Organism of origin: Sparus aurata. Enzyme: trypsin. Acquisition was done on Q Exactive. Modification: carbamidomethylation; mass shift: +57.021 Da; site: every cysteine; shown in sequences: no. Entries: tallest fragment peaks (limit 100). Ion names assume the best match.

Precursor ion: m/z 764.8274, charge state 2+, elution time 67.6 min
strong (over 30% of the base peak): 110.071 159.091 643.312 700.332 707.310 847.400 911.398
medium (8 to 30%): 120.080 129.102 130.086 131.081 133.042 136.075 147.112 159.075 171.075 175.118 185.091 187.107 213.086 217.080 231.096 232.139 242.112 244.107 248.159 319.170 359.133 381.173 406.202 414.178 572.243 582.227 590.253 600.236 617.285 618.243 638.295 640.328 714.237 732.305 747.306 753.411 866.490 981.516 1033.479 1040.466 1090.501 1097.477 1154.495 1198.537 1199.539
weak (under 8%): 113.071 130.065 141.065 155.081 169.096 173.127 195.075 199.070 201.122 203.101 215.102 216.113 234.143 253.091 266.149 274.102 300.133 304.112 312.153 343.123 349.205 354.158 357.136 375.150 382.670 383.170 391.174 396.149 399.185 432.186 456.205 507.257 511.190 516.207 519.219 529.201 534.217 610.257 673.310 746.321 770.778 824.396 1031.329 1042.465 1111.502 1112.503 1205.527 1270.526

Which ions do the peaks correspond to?
  175.118 y1+ +R
  232.139 y2+ +G
  319.170 y3+ +S
  406.202 y4+ +S
  610.257 y6+ +GM(+15.99)
  707.310 y7+ +P
  354.158 y7++
  382.670 y8++ +G
  911.398 y9+ +F
  456.205 y9++
  1097.477 y10+ +W
  1154.495 y11+ +G
  159.075 b2+ +AS
  375.150 b4+ +TD
  618.243 b6+ +GW
  643.312 y7-CH4SO+
  700.332 y8-CH4SO+
  746.321 y8-H2O+
  847.400 y9-CH4SO+
  1033.479 y10-CH4SO+
  1090.501 y11-CH4SO+
  1205.527 y12-CH4SO+
  141.065 b2-H2O+
  242.112 b3-H2O+
  357.136 b4-H2O+
  600.236 b6-H2O+
  747.306 b7-H2O+
  131.081 a2+
  590.253 a6+
  274.102 int TDG
  304.112 int STD
  359.133 int DGW
  391.174 int GWF
  120.080 Imm-F
  159.091 Imm-W

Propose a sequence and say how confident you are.
ASTDGWFGPGM(+15.99)SSGR (secure)

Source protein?
Superoxide dismutase copper/zinc binding domain-containing protein (A0A671W5F9), residues 7 to 21.